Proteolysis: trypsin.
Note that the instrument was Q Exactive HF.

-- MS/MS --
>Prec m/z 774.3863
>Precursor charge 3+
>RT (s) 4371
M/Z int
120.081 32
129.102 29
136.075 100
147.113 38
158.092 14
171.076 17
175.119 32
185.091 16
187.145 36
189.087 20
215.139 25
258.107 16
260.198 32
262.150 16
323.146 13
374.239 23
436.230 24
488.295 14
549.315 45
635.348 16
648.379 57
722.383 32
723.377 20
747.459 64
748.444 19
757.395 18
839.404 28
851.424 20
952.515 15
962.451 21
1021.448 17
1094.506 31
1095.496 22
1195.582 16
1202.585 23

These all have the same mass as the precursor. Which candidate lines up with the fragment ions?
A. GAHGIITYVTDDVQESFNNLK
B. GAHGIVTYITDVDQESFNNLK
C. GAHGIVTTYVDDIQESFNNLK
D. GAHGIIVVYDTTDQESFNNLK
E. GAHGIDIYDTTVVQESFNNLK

Candidate D.

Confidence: 0.99
Peak assignments: 136.08 (imm. Y) | 747.46 (b8) | 648.38 (b7) | 549.32 (b6) | 147.11 (y1) | 722.38 (y6) | 260.20 (y2) | 120.08 (imm. F) | 1094.51 (y9) | 129.10 (y1-H2O) | 436.23 (b5) | 374.24 (y3) | 962.45 (y8-NH3) | 851.42 (y7) | 258.11 (int. QE) | 635.35 (y5) | 323.15 (b4)